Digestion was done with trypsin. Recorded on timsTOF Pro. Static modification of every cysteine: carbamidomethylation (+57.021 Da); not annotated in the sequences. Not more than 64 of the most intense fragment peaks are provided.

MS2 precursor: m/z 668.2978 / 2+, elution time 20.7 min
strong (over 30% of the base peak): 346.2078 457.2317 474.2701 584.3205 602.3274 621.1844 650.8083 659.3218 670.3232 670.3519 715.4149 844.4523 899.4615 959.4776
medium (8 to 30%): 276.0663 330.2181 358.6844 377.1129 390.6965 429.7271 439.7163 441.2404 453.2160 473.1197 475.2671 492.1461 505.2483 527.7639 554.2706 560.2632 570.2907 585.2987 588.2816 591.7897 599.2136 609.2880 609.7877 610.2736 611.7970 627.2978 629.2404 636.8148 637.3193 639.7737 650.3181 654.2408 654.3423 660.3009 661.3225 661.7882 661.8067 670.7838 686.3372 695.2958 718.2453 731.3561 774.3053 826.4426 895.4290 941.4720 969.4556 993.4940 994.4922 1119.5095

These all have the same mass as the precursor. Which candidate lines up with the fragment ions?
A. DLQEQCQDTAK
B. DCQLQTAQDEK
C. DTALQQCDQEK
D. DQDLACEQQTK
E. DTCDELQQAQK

Answer: E (DTCDELQQAQK).

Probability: 99%
Ion assignments: y3+ 346.2078 | b3+ 377.1129 | y4-NH3+ 457.2317 | y4+ 474.2701 | b4+ 492.1461 | y9++ 560.2632 | y5-NH3+ 585.2987 | y5+ 602.3274 | b5+ 621.1844 | y6+ 715.4149 | y7-H2O+ 826.4426 | y7+ 844.4523 | y8-H2O+ 941.4720 | y8+ 959.4776 | y9+ 1119.5095